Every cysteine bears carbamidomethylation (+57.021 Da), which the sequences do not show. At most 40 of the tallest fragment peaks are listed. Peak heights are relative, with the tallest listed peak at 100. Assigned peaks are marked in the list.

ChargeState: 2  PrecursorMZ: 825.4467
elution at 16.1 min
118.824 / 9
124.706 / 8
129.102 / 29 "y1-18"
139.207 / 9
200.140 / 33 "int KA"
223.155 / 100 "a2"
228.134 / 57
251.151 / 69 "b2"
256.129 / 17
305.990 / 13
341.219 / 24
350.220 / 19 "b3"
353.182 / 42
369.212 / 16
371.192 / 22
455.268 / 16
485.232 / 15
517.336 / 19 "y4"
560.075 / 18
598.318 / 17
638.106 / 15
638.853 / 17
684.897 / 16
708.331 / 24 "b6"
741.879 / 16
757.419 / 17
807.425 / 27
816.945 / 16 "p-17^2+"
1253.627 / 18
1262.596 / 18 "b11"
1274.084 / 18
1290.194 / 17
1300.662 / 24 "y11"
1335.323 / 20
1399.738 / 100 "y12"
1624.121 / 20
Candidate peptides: {"HIVEDNPKAEELKK": "strong"}
Theoretical neutral mass: 1648.8784 Da
Matched intensity: 48%
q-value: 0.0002
Organism: Anaerostipes caccae
Observed mass: 1648.879 Da
Order taken from the database: H1-I2, E4-N6, P7-E10, L12-K14

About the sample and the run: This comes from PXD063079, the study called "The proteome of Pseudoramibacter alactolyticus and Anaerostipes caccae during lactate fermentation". The study's record names Anaerostipes caccae and Pseudoramibacter alactolyticus. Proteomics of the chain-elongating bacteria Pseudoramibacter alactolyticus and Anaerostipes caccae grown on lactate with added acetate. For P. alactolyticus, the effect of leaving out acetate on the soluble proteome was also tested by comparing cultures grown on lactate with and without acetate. Digestion was done with trypsin. Mass spectrometer: Q Exactive. Fragmentation method: HCD.